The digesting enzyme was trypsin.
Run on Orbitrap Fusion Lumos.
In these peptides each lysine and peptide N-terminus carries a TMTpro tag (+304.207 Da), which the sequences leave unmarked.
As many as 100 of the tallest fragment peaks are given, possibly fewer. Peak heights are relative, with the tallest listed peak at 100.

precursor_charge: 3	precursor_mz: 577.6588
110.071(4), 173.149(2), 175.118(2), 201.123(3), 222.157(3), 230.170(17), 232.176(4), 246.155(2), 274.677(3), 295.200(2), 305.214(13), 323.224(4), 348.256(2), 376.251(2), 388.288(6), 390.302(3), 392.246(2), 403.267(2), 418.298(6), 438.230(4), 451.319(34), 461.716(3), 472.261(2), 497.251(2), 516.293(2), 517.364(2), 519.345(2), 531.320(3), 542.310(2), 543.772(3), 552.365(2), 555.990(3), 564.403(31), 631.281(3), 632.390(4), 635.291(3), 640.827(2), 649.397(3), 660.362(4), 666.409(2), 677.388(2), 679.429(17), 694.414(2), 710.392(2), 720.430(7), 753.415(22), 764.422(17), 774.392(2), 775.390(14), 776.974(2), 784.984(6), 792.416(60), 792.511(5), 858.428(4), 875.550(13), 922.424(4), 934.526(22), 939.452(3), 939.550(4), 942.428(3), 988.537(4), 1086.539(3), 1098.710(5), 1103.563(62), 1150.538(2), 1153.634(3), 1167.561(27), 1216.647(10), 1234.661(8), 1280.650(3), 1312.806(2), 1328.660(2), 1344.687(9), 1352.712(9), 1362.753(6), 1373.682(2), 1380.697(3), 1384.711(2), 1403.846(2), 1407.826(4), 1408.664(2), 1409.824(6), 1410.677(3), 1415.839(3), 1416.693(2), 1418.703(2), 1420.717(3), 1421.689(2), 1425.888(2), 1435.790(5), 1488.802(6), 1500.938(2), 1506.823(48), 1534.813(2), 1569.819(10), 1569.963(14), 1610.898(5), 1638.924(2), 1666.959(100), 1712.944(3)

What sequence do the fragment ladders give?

The neutral mass of the precursor (m/z 577.6588, 3+) is 1729.955 Da.

The y ions, taken from the C-terminus, build up from water plus a proton (19.018):
y1 451.319: +432.301 = K(+304.21)
y2 564.403: +113.084 = L/I
y3 679.429: +115.026 = D
y4 792.511: +113.082 = L/I
y5 939.550: +147.039 = M(+15.99)
The last y ion falls 791.41 short of MH+, which corresponds to an open gap

Reading the b ions from the N-terminus, with a proton (1.007) as the start:
b1 392.246: +391.239 = S with the terminal +304.21
b3 677.388: +285.142 = a gap that may be E + R, or V + W (this step gives no order)
b4 792.416: +115.028 = D
b5 939.452: +147.036 = M(+15.99)
b7 1167.561: +228.109 = a gap that may be D + L/I, or E + V, or M + P (this step gives no order)
b8 1280.650: +113.089 = L/I
The whole peptide (MH+ - H2O) lies 432.30 above the last b ion, matching K(+304.21)

These steps get as far as S(285.142 Da)DM(+15.99)LDLK, leaving the gaps open. Leu and Ile weigh the same, so both are written L.

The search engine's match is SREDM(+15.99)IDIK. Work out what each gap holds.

285.142 Da is RE, whose residues add up to 285.144.
Total: 1729.953 Da calculated, 1729.955 Da from the precursor.

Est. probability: 99%
Annotation: b7-CH4SO+ at 1103.563; b4+ at 792.416; y1+ at 451.319; y2+ at 564.403; b7+ at 1167.561; y3+ at 679.429; a4+ at 764.422; b4-NH3+ at 775.390; intact tag at 305.214; y5-CH4SO+ at 875.550; b8-CH4SO+ at 1216.647; y4+ at 792.511; b6-CH4SO+ at 988.537; b5-NH3+ at 922.424; b3-NH3+ at 660.362; y5+ at 939.550; b2-NH3+ at 531.320; a3+ at 649.397; b5+ at 939.452; b2++ at 274.677; b5-NH3++ at 461.716; b8+ at 1280.650; b3+ at 677.388; b7-NH3+ at 1150.538; b8++ at 640.827; b1+ at 392.246